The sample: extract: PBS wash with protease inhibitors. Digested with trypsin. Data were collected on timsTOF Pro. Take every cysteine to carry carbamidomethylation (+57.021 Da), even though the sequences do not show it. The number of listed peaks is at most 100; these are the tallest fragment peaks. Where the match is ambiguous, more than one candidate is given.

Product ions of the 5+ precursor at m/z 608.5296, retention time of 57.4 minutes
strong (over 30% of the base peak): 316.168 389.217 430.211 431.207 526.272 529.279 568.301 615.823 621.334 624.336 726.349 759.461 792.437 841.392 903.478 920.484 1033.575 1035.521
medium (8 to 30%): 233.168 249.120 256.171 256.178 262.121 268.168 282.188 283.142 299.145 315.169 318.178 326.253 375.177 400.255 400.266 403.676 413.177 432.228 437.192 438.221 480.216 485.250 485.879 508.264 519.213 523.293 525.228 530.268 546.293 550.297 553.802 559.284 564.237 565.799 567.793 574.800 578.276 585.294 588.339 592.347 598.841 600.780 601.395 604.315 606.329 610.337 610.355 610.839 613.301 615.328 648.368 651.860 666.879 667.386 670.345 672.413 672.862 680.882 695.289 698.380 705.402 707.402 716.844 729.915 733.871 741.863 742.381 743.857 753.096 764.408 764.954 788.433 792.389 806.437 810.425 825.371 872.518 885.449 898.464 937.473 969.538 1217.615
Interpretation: HIADLAGNKDVILPVPAFNVINGGSHAGNK - 90%
Modified residues: none
Theoretical neutral mass: 3037.6098 Da
Precursor mass error: +0.6 ppm
Cleavages seen: 14 of 29
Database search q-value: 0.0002
Residues whose order the peaks leave open: H1-L5, G7-N8, P14-V15, P16-I21, N22-G24, G28-K30
Annotation:
318.178  y3
389.217  y4
526.272  y5
613.301  y6
841.392  y9
741.863  y15²⁺
550.297  b5
621.334  b6
792.389  b8
920.484  b9
1035.521  b10
567.793  b11²⁺
624.336  b12²⁺
680.882  b13²⁺
903.478  b9-NH3
559.284  b11-NH3²⁺
615.328  b12-H2O²⁺
615.823  b12-NH3²⁺
764.408  a8
316.168  int PAF
430.211  int PAFN
529.279  int PAFNV